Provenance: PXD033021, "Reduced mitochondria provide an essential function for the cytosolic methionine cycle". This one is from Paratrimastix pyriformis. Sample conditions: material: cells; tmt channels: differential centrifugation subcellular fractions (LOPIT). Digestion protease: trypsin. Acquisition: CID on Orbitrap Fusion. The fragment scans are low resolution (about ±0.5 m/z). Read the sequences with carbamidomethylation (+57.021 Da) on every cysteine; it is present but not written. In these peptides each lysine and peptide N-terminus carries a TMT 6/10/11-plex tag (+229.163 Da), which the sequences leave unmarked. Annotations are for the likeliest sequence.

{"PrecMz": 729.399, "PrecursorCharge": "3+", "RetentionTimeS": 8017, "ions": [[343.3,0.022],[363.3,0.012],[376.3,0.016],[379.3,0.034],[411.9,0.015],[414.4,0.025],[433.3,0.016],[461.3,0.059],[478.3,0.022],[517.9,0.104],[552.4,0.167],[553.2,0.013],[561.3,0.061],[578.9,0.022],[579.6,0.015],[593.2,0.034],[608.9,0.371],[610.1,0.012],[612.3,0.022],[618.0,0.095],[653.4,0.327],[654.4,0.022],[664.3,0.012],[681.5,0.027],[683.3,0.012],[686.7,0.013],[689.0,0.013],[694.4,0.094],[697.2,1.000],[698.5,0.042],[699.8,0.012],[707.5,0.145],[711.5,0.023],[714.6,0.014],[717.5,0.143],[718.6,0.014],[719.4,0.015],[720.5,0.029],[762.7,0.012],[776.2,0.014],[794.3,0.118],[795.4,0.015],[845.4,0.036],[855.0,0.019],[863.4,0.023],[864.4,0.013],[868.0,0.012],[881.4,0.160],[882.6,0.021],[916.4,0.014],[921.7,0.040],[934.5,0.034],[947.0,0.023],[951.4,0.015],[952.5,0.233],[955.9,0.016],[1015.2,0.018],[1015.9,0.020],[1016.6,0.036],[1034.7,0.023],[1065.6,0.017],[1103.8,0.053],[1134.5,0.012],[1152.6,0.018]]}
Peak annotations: [(478.3, "y4"), (593.2, "y5 +D"), (794.3, "y7 +SN"), (881.4, "y8 +S"), (952.5, "y9 +A"), (343.3, "b1 +I"), (414.4, "b2 +A"), (612.3, "b4 +PT"), (921.7, "b7 +LPV"), (1034.7, "b8 +I"), (517.9, "b8^2"), (618.0, "b10^2 +SI"), (653.4, "b11^2 +A"), (697.2, "b12^2 +S"), (863.4, "y8-18"), (934.5, "y9-18"), (1103.8, "b9-18"), (552.4, "b9-18^2"), (608.9, "b10-18^2"), (707.5, "y6 or b5-18"), (795.4, "y7 iso1"), (864.4, "y8-18 iso1")]
Possible peptides:
1. IAPTLPVISIASSNDDSTR: 0.99
Modified residues: only the fixed ones
Chemical formula: C91[13C]4H161N24[15N]O33
Theoretical neutral mass: 2185.1793 Da
Share of listed intensity explained: 74%
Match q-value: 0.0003
From protein: Outer membrane protein (PAPYR_5865, A0ABQ8UGU1)
Location: 7491-7509
Organism: Paratrimastix pyriformis
Precursor neutral mass: 2185.175 Da